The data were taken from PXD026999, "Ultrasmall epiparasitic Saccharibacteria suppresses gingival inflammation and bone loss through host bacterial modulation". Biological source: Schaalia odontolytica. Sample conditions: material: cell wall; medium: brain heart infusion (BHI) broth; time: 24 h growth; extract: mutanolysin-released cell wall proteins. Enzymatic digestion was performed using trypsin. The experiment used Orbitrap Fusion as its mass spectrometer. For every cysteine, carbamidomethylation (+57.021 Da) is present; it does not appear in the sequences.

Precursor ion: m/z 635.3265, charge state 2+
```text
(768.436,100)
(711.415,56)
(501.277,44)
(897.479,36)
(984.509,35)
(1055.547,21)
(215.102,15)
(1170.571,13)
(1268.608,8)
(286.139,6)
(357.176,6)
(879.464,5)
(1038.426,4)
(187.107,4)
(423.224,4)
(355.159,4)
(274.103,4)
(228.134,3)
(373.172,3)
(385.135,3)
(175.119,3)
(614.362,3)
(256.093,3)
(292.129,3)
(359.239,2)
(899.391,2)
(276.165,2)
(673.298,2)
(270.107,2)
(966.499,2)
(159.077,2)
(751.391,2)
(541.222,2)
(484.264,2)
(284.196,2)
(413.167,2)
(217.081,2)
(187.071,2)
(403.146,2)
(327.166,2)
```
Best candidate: VDASEGPLPQTR - 99%
Mods: none | Error: +1.9 ppm | Backbone bonds with an ion: 10 of 11 | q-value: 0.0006 | Residues the ladder does not order: P9-Q10
Ion assignments: 175.119 = y1; 276.165 = y2; 501.277 = y4; 614.362 = y5; 711.415 = y6; 768.436 = y7; 897.479 = y8; 984.509 = y9; 1055.547 = y10; 1170.571 = y11; 215.102 = b2; 286.139 = b3; 373.172 = b4; 879.464 = y8-H2O; 966.499 = y9-H2O; 355.159 = b4-H2O; 541.222 = b6-H2O; 187.107 = a2; 159.077 = int AS; 187.071 = int DA; 217.081 = int SE; 256.093 = int DAS-H2O; 274.103 = int DAS; 327.166 = int PQT; 403.146 = int DASE